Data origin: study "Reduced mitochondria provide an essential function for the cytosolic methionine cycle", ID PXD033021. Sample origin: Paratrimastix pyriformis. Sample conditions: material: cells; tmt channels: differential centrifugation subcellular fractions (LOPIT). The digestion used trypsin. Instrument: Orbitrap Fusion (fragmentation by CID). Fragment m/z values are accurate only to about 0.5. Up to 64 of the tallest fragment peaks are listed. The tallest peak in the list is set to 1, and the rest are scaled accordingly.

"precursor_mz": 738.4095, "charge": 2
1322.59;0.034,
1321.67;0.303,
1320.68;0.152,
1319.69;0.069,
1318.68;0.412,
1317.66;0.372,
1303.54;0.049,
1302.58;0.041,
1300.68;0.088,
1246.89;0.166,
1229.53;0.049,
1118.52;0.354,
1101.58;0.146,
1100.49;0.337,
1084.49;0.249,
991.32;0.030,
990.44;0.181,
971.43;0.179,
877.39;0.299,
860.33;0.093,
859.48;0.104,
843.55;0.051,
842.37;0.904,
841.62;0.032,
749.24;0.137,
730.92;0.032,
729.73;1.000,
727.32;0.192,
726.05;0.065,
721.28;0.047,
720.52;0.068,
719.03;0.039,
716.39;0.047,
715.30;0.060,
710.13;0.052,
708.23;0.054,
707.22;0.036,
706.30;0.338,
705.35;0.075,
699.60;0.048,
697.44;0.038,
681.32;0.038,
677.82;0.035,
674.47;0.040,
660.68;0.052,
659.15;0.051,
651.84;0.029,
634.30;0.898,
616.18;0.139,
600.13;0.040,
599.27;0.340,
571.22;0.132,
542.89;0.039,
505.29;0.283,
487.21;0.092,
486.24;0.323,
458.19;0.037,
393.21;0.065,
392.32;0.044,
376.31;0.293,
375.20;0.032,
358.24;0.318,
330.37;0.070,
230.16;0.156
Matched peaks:
mz,ion
376.31,y1
505.29,y2
634.30,y3
749.24,y4
375.20,y4++
877.39,y5
990.44,y6
1118.52,y7
486.24,b2
599.27,b3
727.32,b4
842.37,b5
971.43,b6
1100.49,b7
458.19,a2
571.22,a3
358.24,b1 or y1-H2O
729.73,prec-H2O++
600.13,b3 isotope
843.55,b5 isotope
991.32,y6 isotope
1101.58,b7 isotope
Possible peptides:
- [TMT6plex]-QQIQDEEK[TMT6plex] 99%
PTMs: a TMT 6/10/11-plex tag on the N-terminus and a TMT 6/10/11-plex tag on K8; Molecular formula: C57[13C]8H108N14[15N]2O22; Calculated monoisotopic mass: 1474.8033 Da; Mass error: +0.8 ppm; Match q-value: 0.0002; Source protein: Luminal-binding protein 4 (PAPYR_3039, A0ABQ8UTB7); Precursor neutral mass: 1474.804 Da